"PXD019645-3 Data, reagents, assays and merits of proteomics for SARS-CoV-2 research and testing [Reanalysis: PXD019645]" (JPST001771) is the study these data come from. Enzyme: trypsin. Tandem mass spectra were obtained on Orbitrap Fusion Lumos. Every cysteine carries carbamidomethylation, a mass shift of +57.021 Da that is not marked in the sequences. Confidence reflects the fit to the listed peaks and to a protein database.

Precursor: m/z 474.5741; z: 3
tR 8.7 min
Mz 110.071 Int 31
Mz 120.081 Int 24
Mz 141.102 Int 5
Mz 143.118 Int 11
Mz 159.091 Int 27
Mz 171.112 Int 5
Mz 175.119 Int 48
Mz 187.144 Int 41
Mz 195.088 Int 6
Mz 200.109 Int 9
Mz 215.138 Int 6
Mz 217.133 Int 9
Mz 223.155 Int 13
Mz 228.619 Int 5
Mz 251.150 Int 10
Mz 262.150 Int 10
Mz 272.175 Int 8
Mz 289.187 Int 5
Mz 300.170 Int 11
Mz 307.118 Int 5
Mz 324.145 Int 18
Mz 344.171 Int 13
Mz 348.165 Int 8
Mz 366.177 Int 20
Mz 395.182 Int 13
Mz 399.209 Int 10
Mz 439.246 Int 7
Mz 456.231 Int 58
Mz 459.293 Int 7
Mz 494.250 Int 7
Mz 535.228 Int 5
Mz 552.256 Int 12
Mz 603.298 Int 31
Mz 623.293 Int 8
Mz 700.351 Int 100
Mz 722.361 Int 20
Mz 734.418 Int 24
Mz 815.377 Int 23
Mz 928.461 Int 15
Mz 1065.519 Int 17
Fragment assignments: y1 +R = 175.12, y2 +S = 262.15, y3 +H = 399.21, y3++ = 200.11, y4 +G = 456.23, y4++ = 228.62, y5 +F = 603.30, y6 +P = 700.35, y7 +D = 815.38, y8 +I = 928.46, y9 +H = 1065.52, b2 +VA = 171.11, b4 +WH = 494.25, b6 +ID = 722.36, a2 = 143.12, internal GH = 195.09, internal HI-CO = 223.16, internal HI = 251.15, internal WH = 324.15, internal HID = 366.18, internal AWH = 395.18, internal WHID = 552.26, immonium H = 110.07, immonium F = 120.08, immonium W = 159.09
Likeliest peptide: VAWHIDPFGHSR
Reliability: 99%
Mods: none
Chemical formula: C66H92N20O16
Calculated mass: 1420.7000 Da
Precursor mass error: +0.3 ppm
Share of listed intensity explained: 77%
Bond coverage: 10 of 11
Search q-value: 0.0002